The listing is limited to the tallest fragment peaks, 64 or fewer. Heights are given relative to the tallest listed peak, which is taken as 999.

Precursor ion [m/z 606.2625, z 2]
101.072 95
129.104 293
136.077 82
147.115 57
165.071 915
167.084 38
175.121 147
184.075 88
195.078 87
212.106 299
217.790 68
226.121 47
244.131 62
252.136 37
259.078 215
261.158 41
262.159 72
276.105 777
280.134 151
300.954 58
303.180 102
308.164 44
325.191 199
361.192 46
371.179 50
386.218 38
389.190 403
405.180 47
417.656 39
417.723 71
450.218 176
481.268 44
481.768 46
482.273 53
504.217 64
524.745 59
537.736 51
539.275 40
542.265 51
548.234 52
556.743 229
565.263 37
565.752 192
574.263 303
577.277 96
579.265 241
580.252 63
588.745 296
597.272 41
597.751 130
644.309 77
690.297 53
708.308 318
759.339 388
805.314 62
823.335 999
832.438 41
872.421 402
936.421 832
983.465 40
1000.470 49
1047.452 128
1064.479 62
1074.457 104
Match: M[+15.9949]QLDEEM[+15.9949]QR
ID confidence: confident
Monoisotopic mass: 1210.4958 Da; Mass error: +12.1 ppm; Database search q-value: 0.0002; Organism: Carnobacterium maltaromaticum; Precursor neutral mass: 1210.510 Da
Interpreted peaks: y6 at 823.335; y7 at 936.421; b2 at 276.105; b3 at 389.190; y7-CH4SO at 872.421; y6-CH4SO at 759.339; y5 at 708.308; precursor-CH4SO^2 at 574.263; b2-CH4SO at 212.106; y4 at 579.265; b2-NH3 at 259.078; b3-CH4SO at 325.191; y3 at 450.218; y1 at 175.121; precursor-NH3^2 at 597.751; y8-NH3 at 1047.452; y2 at 303.180; Q immonium at 101.072; y5-CH4SO at 644.309; b4 at 504.217; y8 at 1064.479; y5-H2O at 690.297; b3-H2O at 371.179; a3 at 361.192; y3-CH4SO at 386.218

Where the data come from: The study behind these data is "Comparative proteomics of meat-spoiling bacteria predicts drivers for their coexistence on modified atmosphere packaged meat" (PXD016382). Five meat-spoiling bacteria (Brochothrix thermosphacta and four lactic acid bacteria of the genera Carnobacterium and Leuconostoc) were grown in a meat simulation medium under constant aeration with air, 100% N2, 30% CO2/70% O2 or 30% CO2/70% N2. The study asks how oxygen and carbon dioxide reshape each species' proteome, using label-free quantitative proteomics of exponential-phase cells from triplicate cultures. Digestion of the proteins employed trypsin. MS instrument: Q Exactive HF-X | fragmentation: HCD.